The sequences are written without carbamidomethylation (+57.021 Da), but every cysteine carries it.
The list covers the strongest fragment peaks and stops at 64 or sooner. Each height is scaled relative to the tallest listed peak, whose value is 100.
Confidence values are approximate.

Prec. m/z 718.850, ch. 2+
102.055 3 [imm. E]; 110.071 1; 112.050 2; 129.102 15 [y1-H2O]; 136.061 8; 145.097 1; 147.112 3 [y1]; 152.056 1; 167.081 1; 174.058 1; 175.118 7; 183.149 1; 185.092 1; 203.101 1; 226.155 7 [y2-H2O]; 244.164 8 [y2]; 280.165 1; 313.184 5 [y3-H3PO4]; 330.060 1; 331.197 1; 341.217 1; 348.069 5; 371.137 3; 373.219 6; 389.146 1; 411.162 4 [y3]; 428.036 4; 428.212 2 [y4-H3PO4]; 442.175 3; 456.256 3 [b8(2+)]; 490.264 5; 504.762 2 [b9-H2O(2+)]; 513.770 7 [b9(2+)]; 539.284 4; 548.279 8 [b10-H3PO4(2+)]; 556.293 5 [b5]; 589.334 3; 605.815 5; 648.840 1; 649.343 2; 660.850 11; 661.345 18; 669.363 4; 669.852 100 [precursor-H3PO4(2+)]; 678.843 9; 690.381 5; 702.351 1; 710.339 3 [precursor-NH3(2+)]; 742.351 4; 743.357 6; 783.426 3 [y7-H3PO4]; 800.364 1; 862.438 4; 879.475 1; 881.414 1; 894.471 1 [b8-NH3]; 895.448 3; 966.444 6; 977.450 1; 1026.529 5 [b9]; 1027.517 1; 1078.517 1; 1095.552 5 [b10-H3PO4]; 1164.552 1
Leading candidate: RRAGDLLEDS[+79.9663]PK
Confidence: 0.90
Mods: phosphorylation on S10 | Molecular formula: C56H98N19O23P | Monoisotopic mass: 1435.6821 Da | Matched intensity: 56% | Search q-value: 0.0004 | Neutral mass: 1435.685 Da

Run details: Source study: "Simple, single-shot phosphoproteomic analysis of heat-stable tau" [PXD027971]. Species in the dataset: Macaca mulatta and Rattus norvegicus. The sample: material: dorsolateral prefrontal cortex; time: 7 years of age; age group: young; extract: heat-stable fraction, TiO2 phosphopeptide enrichment. Peptides were generated by digestion with trypsin. Instrument | Q Exactive.